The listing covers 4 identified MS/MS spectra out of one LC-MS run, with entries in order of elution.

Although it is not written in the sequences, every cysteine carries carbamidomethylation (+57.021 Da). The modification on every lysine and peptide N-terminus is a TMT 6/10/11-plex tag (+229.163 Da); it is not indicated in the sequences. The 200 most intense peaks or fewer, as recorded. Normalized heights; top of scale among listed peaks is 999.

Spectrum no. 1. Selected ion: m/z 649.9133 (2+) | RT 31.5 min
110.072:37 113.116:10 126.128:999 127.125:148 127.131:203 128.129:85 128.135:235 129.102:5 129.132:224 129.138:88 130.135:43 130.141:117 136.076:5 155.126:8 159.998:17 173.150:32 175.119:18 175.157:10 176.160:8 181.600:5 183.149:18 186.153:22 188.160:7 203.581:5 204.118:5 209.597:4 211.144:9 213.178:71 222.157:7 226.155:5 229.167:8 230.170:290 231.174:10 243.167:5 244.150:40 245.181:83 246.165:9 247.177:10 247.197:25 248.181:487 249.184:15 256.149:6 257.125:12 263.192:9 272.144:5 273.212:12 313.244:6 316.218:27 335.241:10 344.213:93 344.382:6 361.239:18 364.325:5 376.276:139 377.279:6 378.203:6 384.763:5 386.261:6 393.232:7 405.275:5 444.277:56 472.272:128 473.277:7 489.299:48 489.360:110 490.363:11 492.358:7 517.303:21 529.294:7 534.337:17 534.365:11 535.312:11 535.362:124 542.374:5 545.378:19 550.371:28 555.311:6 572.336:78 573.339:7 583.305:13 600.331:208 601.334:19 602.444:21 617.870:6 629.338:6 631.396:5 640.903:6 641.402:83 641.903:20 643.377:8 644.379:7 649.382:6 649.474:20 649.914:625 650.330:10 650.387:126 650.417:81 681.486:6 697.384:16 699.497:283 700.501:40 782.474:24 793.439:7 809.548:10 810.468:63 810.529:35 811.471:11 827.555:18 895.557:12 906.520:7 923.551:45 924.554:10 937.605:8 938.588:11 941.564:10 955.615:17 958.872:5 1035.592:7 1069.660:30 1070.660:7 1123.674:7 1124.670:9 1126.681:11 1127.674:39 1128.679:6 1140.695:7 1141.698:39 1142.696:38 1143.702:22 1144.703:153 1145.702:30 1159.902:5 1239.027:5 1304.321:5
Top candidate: NQQPIIK, probability 0.99
Calculated mass: 1297.8124 Da
Matched intensity: 70%
Residues whose order the peaks leave open: none
Interpreted peaks: 126.128: reporter, 127.125: reporter, 127.131: reporter, 128.129: reporter, 128.135: reporter, 129.132: reporter, 129.138: reporter, 130.135: reporter, 130.141: reporter, 183.149: int PI-CO, 211.144: int PI, 230.170: tag ion, 231.174: tag ion+i, 257.125: int QQ, 316.218: a1, 344.213: b1, 376.276: y1, 377.279: y1+i, 444.277: a2, 472.272: b2, 473.277: b2+i, 489.360: y2, 490.363: y2+i, 572.336: a3, 573.339: a3+i, 583.305: b3-NH3, 600.331: b3, 601.334: b3+i, 602.444: y3, 640.903: precursor-H2O^2, 641.402: precursor-NH3^2, 641.903: precursor-NH3^2+i, 649.914: precursor^2, 650.417: precursor^2+i, 681.486: y4-H2O, 697.384: b4, 699.497: y4, 700.501: y4+i, 782.474: a5, 793.439: b5-NH3, 810.468: b5, 810.529: y5-NH3, 811.471: b5+i, 827.555: y5, 895.557: a6, 906.520: b6-NH3, 923.551: b6, 924.554: b6+i, 938.588: y6-NH3, 955.615: y6

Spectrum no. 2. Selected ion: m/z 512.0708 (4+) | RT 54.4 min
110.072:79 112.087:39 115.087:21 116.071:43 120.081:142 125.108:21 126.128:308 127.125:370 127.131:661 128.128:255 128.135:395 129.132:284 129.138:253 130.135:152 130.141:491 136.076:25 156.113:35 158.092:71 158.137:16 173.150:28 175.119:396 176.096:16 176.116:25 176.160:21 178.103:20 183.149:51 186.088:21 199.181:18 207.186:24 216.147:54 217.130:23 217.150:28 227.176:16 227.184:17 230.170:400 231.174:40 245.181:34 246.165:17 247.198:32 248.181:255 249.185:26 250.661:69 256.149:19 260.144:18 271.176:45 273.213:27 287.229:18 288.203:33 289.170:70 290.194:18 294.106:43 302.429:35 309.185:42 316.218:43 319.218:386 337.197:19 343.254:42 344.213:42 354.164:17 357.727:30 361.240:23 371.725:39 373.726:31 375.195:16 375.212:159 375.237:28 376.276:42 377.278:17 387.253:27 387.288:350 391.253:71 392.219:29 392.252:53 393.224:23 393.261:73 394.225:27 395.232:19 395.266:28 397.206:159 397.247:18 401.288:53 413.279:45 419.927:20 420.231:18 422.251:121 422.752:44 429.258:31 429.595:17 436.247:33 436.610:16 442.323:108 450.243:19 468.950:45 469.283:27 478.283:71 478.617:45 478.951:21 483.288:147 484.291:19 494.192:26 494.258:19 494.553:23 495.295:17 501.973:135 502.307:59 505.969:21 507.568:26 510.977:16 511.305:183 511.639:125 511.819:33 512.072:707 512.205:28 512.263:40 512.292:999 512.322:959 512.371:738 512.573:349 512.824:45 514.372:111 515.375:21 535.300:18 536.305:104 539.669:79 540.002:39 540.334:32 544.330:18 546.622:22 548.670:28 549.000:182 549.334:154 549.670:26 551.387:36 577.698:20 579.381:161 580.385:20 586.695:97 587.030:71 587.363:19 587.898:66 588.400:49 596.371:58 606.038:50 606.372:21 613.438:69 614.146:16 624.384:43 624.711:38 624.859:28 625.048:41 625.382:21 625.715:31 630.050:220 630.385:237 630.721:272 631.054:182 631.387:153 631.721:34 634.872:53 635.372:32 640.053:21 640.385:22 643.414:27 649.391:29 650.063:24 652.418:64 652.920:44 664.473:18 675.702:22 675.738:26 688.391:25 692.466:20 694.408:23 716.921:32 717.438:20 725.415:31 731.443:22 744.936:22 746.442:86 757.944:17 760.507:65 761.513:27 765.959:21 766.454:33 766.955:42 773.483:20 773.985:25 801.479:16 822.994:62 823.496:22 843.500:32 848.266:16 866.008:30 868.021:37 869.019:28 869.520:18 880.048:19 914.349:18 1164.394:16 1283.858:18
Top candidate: NRLEEGKFVLILR, probability 0.99
Calculated mass: 2044.2563 Da
Matched intensity: 44%
Residues whose order the peaks leave open: L3-E4, G6-K7
Interpreted peaks: 112.087: imm. R-NH3, 120.081: imm. F, 126.128: reporter, 127.125: reporter, 127.131: reporter, 128.128: reporter, 128.135: reporter, 129.132: reporter, 129.138: reporter, 130.135: reporter, 130.141: reporter, 158.092: y1-NH3, 175.119: y1, 230.170: tag ion, 231.174: tag ion+i, 250.661: b2^2, 271.176: y2-NH3, 288.203: y2, 316.218: a1, 344.213: b1, 371.725: b4^2, 401.288: y3, 429.258: b7^3, 429.595: b7^3+i, 436.247: b5^2, 478.283: b8^3, 478.617: b8^3+i, 478.951: b8^3+2i, 483.288: b2-NH3, 484.291: b2-NH3+i, 507.568: precursor-H2O^4, 512.072: precursor^4, 514.372: y4, 515.375: y4+i, 544.330: int EGK, 549.000: b10^3, 549.334: b10^3+i, 549.670: b10^3+2i, 579.381: y8-NH3^2, 586.695: b11^3, 587.030: b11^3+i, 587.363: b11^3+2i, 587.898: y8^2, 588.400: y8^2+i, 596.371: b3-NH3, 613.438: y5, 624.384: b12^3, 634.872: b7-NH3^2, 635.372: b7-NH3^2+i, 643.414: y9-H2O^2, 652.418: y9^2, 652.920: y9^2+i, 716.921: b8^2, 725.415: b4-NH3, 757.944: b9-NH3^2, 760.507: y6, 761.513: y6+i, 766.454: b9^2, 766.955: b9^2+i, 773.483: y11^2, 773.985: y11^2+i, 822.994: b10^2, 823.496: b10^2+i

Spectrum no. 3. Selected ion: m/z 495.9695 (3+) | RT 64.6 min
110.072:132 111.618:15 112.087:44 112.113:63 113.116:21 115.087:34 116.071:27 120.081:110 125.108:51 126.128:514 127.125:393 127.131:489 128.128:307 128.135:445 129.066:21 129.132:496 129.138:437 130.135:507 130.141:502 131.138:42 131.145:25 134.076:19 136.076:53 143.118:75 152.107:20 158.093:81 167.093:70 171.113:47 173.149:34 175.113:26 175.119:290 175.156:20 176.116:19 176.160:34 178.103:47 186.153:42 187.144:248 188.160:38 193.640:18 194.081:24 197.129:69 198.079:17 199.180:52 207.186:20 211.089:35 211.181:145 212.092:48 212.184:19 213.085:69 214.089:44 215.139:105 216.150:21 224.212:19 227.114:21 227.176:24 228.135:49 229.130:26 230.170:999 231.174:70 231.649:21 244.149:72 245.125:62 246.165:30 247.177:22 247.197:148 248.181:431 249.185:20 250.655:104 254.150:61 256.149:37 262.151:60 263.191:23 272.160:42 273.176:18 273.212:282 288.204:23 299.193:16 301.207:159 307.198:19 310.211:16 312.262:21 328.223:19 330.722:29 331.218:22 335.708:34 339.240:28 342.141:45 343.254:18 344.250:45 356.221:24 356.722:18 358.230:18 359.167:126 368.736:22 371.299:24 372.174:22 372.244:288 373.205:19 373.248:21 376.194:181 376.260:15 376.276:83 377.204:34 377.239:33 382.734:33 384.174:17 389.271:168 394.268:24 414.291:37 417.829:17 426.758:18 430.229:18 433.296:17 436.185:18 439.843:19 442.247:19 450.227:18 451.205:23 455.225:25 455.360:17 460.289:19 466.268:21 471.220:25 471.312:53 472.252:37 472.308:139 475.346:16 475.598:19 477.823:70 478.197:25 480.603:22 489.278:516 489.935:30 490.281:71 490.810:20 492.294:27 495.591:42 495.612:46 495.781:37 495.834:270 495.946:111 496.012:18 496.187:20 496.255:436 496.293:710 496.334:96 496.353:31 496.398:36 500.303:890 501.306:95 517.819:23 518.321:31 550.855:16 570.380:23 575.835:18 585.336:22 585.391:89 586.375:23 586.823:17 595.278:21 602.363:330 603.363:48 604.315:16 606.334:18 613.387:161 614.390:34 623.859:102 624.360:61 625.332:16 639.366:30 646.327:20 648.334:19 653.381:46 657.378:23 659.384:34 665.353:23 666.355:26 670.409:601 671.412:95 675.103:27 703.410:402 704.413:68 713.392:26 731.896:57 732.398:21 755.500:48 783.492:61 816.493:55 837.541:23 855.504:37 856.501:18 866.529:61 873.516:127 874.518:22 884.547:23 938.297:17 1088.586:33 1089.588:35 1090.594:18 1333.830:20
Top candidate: AAQLGLTLINSR, probability 0.99
Calculated mass: 1484.8878 Da
Matched intensity: 65%
Residues whose order the peaks leave open: none
Interpreted peaks: 112.087: imm. R-NH3, 126.128: reporter, 127.125: reporter, 127.131: reporter, 128.128: reporter, 128.135: reporter, 129.132: reporter, 129.138: reporter, 130.135: reporter, 130.141: reporter, 131.138: reporter, 131.145: reporter, 143.118: int LG-CO, 158.093: y1-NH3, 171.113: int LG, 175.119: y1, 187.144: int LT-CO, 197.129: int LT-H2O, 199.180: int LI-CO, 215.139: int LT, 227.176: int LI, 228.135: int IN, 230.170: tag ion, 231.174: tag ion+i, 245.125: y2-NH3, 254.150: int GLT-H2O, 262.151: y2, 272.160: int GLT, 273.212: a1, 301.207: b1, 310.211: int LTL-H2O, 328.223: int LTL, 344.250: a2, 359.167: y3-NH3, 372.244: b2, 373.248: b2+i, 376.194: y3, 472.252: y4-NH3, 472.308: a3, 489.278: y4, 490.281: y4+i, 500.303: b3, 501.306: b3+i, 585.336: y5-NH3, 585.391: a4, 602.363: y5, 603.363: y5+i, 613.387: b4, 614.390: b4+i, 653.381: b5-NH3, 670.409: b5, 671.412: b5+i, 703.410: y6, 704.413: y6+i, 755.500: a6, 783.492: b6, 816.493: y7, 855.504: y8-H2O, 856.501: y8-H2O+i, 866.529: b7-H2O, 873.516: y8, 874.518: y8+i, 884.547: b7

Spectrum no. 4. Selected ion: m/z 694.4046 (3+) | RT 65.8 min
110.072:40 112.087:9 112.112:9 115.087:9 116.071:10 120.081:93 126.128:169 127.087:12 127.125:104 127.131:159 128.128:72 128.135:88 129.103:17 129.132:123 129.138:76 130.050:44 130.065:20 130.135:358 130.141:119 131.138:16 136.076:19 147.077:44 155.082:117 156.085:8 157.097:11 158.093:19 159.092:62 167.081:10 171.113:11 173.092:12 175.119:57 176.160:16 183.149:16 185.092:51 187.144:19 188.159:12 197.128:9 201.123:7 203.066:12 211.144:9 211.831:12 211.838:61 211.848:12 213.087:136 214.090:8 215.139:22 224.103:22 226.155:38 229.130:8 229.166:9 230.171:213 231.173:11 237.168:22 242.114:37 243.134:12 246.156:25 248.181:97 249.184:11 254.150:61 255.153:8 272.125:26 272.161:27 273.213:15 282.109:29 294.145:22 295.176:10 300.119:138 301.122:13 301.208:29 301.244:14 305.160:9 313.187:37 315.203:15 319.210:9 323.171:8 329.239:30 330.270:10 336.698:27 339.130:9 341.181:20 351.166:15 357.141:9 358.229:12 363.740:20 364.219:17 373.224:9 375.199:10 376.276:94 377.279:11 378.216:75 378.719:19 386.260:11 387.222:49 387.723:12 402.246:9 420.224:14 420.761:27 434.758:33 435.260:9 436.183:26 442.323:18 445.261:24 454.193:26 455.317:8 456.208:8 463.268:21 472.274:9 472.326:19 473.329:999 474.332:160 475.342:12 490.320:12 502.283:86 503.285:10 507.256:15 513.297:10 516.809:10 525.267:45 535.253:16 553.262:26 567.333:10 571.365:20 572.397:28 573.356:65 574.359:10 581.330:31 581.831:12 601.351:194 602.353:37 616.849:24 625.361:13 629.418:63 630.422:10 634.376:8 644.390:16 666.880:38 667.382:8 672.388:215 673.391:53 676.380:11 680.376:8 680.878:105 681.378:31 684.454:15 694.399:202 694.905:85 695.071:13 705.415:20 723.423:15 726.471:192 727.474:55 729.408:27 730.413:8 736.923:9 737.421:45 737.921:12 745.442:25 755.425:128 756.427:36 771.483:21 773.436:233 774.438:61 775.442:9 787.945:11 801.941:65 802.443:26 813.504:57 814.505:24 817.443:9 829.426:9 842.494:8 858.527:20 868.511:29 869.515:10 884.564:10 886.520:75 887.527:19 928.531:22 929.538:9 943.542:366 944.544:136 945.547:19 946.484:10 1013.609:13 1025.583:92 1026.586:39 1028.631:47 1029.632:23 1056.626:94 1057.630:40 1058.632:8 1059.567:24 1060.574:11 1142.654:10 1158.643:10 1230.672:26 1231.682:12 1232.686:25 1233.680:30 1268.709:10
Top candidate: AGSGVATLGLPDSPGVPK, probability 0.99
Calculated mass: 2080.1934 Da
Matched intensity: 72%
Residues whose order the peaks leave open: none
Interpreted peaks: 126.128: reporter, 127.087: int PG-CO, 127.125: reporter, 127.131: reporter, 128.128: reporter, 128.135: reporter, 129.103: int GV-CO, 129.132: reporter, 129.138: reporter, 130.135: reporter, 130.141: reporter, 131.138: reporter, 155.082: int PG, 156.085: int PG+i, 157.097: int GV, 167.081: int SP-H2O, 171.113: int VA, 173.092: int AT, 183.149: int LP-CO, 185.092: int SP, 187.144: int TL-CO, 197.128: int VP, 203.066: int DS, 211.144: int LP, 213.087: int PD, 214.090: int PD+i, 215.139: int TL, 224.103: int SPG-H2O, 230.171: tag ion, 231.173: tag ion+i, 237.168: y2^2, 242.114: int SPG, 254.150: int PGV, 255.153: int PGV+i, 272.161: int VAT, 273.213: a1, 282.109: int PDS-H2O, 300.119: int PDS, 301.122: int PDS+i, 301.208: b1, 341.181: int SPGV, 357.141: int DSPG, 358.229: b2, 363.740: y5^2, 376.276: y1, 377.279: y1+i, 445.261: b3, 454.193: int PDSPG, 455.317: y2-H2O, 473.329: y2, 474.332: y2+i, 502.283: b4, 503.285: b4+i, 513.297: y8^2, 553.262: int PDSPGV, 572.397: y3, 573.356: a5, 574.359: a5+i, 601.351: b5, 602.353: b5+i, 629.418: y4, 630.422: y4+i, 644.390: a6, 672.388: b6, 673.391: b6+i, 705.415: y12^2, 726.471: y5, 727.474: y5+i, 745.442: a7, 755.425: b7-H2O, 756.427: b7-H2O+i, 773.436: b7, 774.438: b7+i, 775.442: b7+2i, 813.504: y6, 814.505: y6+i, 858.527: a8, 868.511: b8-H2O, 869.515: b8-H2O+i, 886.520: b8, 887.527: b8+i, 928.531: y7, 929.538: y7+i, 943.542: b9, 944.544: b9+i, 945.547: b9+2i, 1025.583: y8, 1026.586: y8+i, 1028.631: a10, 1029.632: a10+i, 1056.626: b10, 1057.630: b10+i, 1058.632: b10+2i, 1268.709: b12

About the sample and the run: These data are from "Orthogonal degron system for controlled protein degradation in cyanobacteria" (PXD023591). Sample origin: Synechococcus elongatus PCC 7942 = FACHB-805. Protease for the digest: trypsin.